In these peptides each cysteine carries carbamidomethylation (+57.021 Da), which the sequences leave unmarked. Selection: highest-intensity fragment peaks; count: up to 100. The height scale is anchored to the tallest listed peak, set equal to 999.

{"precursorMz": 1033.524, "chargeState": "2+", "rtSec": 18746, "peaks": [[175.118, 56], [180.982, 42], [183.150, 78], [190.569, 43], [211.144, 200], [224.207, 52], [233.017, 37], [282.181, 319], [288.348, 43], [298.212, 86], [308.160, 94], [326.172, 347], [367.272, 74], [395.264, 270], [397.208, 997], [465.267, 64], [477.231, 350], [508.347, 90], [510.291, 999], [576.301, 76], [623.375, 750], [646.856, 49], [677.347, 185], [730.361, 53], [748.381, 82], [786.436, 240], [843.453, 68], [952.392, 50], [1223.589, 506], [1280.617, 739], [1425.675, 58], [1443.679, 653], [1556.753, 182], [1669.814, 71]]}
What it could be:
* DPLALLYGPTNYATVSQDK, probability 0.99
PTMs: none | Chemical formula: C93H144N22O31 | Calculated monoisotopic mass: 2065.0368 Da | Backbone bonds with an ion: 10 of 18 | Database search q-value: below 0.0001 | Residues whose order the peaks leave open: D1-L3, P9-Y12, S16-K19
Fragment assignments:
183.150 int. PL-CO
211.144 int. PL
282.181 int. PLA
298.212 int. LAL
308.160 b3-H2O
326.172 b3
395.264 int. PLAL
397.208 b4
477.231 y4
508.347 int. PLALL
510.291 b5
576.301 y5
623.375 b6
677.347 y6
730.361 y7-H2O
748.381 y7
786.436 b7
843.453 b8
1223.589 y11
1280.617 y12
1425.675 y13-H2O
1443.679 y13
1556.753 y14
1669.814 y15

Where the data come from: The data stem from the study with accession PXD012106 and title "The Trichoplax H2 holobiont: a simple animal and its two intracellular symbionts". The biological source of the sample is Trichoplax sp. H2. Experimental condition: material: whole animals. Proteolytic enzyme: trypsin. Instrument: Q Exactive (fragmentation by HCD).